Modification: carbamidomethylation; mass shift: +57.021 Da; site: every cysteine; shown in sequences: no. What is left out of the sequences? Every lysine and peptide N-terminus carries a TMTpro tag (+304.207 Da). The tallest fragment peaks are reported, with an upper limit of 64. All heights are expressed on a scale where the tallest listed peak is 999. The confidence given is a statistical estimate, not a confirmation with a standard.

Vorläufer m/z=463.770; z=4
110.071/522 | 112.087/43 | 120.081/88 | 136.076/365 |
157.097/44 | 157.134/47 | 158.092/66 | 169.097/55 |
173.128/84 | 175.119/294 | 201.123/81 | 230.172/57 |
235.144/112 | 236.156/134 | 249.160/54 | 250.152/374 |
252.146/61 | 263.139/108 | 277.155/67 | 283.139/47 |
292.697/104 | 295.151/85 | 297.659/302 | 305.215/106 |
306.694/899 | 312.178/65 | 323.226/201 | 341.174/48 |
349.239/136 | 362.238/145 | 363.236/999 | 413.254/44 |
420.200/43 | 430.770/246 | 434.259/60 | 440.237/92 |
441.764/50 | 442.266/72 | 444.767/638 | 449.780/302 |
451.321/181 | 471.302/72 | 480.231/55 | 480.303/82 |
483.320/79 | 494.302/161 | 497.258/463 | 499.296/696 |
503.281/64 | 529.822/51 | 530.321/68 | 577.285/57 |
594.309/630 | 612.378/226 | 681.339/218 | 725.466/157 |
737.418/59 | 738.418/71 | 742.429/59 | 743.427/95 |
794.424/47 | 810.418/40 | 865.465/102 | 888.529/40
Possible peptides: {"GHLLYVALSPGQHR": "99%"}
PTMs: only the fixed ones; Intensity explained: 78%; Bonds covered: 13 of 13; Protein: Phosphoribosylformylglycinamidine synthase (PFAS, O15067); Position in protein: 849-862; Species: Homo sapiens
Matched peaks: 175.119: y1; 312.178: y2; 440.237: y3; 497.258: y4; 594.309: y5; 297.659: y5 2+; 681.339: y6; 341.174: y6 2+; 794.424: y7; 865.465: y8; 362.238: b1; 499.296: b2; 250.152: b2 2+; 612.378: b3; 306.694: b3 2+; 725.466: b4; 363.236: b4 2+; 888.529: b5; 444.767: b5 2+; 494.302: b6 2+; 529.822: b7 2+; 158.092: y1-NH3; 295.151: y2-NH3; 480.231: y4-NH3; 577.285: y5-NH3; 471.302: a2; 173.128: internal-LS-CO; 201.123: internal-LS; 235.144: internal-YV-CO; 249.160: internal-LY-CO; 263.139: internal-YV; 277.155: internal-LY; 283.139: internal-PGQ; 420.200: internal-PGQH; 110.071: H immonium; 112.087: R-NH3 immonium; 136.076: Y immonium; 305.215: whole tag

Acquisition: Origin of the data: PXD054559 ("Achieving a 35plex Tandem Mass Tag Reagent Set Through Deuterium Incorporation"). Organism of origin: Homo sapiens. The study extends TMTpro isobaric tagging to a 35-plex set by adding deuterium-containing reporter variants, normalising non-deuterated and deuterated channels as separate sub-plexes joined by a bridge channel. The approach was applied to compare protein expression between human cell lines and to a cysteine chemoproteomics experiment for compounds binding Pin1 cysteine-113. Recorded for this sample: material: cells. enzyme=trypsin. Fragmentation | HCD.